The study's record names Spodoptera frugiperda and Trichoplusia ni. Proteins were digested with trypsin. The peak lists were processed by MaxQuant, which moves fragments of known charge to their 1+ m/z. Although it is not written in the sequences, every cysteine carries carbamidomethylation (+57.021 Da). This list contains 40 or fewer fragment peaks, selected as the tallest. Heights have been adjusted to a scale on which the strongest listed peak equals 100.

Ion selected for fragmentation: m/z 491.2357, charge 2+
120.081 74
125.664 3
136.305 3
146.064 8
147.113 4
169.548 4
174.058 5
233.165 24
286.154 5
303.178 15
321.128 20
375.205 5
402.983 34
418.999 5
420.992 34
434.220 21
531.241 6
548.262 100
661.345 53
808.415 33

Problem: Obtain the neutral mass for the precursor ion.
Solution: 980.457 Da, where the mass equals 2 times (m/z − 1.00728).

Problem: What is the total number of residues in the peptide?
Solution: Residue count: 8.

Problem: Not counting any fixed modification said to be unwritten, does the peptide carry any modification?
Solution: Yes, acetylation on the N-terminus.

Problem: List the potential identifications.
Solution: (ac)-MFLNMAGR (prob. 0.99)

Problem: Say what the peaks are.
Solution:
mz,ion
548.26,b4
120.08,imm F
661.35,y6
808.42,y7
434.22,y4
321.13,b2
303.18,y3
146.06,a1
531.24,y5-NH3
174.06,b1
375.21,internal FLN
286.15,y3-NH3

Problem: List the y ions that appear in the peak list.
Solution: y3, y4, y6 and y7.

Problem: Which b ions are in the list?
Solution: b1, b2 and b4.